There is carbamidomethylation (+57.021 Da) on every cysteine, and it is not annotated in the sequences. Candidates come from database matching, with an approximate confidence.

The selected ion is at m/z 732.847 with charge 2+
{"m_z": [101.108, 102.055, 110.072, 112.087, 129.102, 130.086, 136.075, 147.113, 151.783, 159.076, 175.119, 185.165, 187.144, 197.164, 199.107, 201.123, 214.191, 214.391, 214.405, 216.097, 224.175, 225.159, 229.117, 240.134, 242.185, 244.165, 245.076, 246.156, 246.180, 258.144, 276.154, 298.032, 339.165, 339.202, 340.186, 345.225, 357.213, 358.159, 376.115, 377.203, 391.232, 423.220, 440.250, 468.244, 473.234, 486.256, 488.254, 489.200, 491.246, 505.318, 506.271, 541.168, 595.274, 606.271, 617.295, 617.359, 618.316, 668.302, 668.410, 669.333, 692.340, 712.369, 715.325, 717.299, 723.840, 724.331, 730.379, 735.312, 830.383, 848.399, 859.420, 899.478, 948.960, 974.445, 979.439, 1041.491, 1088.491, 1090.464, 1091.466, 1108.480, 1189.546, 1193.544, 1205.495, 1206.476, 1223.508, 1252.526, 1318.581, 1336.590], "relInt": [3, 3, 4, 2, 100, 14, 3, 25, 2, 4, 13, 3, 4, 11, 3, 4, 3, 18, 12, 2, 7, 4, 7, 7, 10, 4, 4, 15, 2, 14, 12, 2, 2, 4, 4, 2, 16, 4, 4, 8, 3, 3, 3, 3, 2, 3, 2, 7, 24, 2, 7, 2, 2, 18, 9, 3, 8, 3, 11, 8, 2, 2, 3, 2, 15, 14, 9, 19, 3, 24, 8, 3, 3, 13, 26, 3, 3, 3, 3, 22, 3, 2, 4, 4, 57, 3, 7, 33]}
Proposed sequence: KLDEMLEDNTEK (0.99)
Molecular formula: C60H101N15O25S | Calculated mass: 1463.6814 Da | Share of listed intensity explained: 76% | Cleavages seen: 11 of 11 | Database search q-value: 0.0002 | Observed mass: 1463.679 Da | Order taken from the database: none
Labelled peaks:
a(1): 101.108
imm(E): 102.055
y(1)-18: 129.102
y(1)-17: 130.086
y(1): 147.113
internal-LD-28: 201.123
a(2): 214.191
internal-NT: 216.097
b(2)-18: 224.175
b(2)-17: 225.159
internal-LD: 229.117
b(2): 242.185
internal-DE: 245.076
y(2)-18: 258.144
y(2): 276.154
b(3)-18: 339.202
b(3)-17: 340.186
b(3): 357.213
internal-LDE: 358.159
internal-DEM: 376.115
y(3): 377.203
b(4)-18: 468.244
y(4)-18: 473.234
b(4): 486.256
internal-LDEM: 489.200
y(4): 491.246
b(10)^2+: 595.274
y(5): 606.271
b(5): 617.295
b(6)-18: 712.369
y(6)-18: 717.299
p-18^2+: 723.840
p-17^2+: 724.331
b(6): 730.379
y(6): 735.312
y(7)-18: 830.383
y(7): 848.399
b(7): 859.420
b(8): 974.445
y(8): 979.439
b(9): 1088.491
y(9)-18: 1090.464
y(9)-18 isotope: 1091.466
y(9): 1108.480
b(10): 1189.546
y(10)-18: 1205.495
y(10)-17: 1206.476
y(10): 1223.508
b(11): 1318.581
y(11): 1336.590

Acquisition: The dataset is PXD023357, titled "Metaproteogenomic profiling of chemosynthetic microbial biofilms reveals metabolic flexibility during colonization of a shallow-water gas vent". Sample conditions: organism: microbial mat metagenome (Epsilon- and Gammaproteobacteria); material: filamentous microbial biofilm; setting: shallow-water marine gas vent, about 3 m depth; extract: total protein, Laemmli buffer and urea, in-gel trypsin digest; method: label-free nanoLC-MS/MS, C18, Q Exactive HF, data-dependent acquisition. The protein sample was treated with trypsin for digestion.